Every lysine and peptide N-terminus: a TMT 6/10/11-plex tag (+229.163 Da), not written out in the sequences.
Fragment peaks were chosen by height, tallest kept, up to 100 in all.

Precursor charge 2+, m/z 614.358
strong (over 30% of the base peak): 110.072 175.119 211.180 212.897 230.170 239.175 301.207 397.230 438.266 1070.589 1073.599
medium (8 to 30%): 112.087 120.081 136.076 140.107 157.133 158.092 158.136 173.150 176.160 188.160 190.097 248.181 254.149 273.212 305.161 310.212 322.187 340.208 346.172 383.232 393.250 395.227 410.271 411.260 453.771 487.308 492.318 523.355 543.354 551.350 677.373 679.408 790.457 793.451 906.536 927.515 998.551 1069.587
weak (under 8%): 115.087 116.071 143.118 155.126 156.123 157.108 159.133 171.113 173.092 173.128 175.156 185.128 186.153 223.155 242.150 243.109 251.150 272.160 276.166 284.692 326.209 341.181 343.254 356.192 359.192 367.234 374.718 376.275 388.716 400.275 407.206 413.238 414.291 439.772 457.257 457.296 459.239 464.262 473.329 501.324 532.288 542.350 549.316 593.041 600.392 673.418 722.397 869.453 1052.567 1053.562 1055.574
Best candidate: AHLQNLFR
Confidence: very high
Mods: only the fixed ones; Matched intensity: 46%; Cleavages seen: 7 of 7; Protein: Carnitine O-palmitoyltransferase 1, muscle isoform (CPT1B, F6S972); Position in protein: 748-755; Taxon: Equus caballus; Precursor neutral mass: 1226.701 Da; Residues whose order the peaks leave open: none
Assigned peaks: {"Imm-H": 110.072, "Imm-R-NH3": 112.087, "Imm-F": 120.081, "y1-H2O": 157.108, "y1-NH3": 158.092, "y1": 175.119, "whole tag": 230.170, "a1": 273.212, "b1": 301.207, "y2-NH3": 305.161, "y2": 322.187, "b4++": 340.208, "internal LQN": 356.192, "b5-NH3++": 388.716, "b5++": 397.230, "a2": 410.271, "b2": 438.266, "b6++": 453.771, "y7++": 464.262, "a3": 523.355, "y4-NH3": 532.288, "y4": 549.316, "b3": 551.350, "y5": 677.373, "b4": 679.408, "y6": 790.457, "b5": 793.451, "b6": 906.536, "y7": 927.515}

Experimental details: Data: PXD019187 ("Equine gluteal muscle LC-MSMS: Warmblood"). Origin (species): Equus caballus. Sample conditions: strain: Warmblood; material: gluteus medius muscle; mixed groups: myofibrillar myopathy and control horses in one TMT10 set; extract: RIPA buffer protein extract, tryptic peptides. enzyme=trypsin. The mass spectrometer was Q Exactive HF.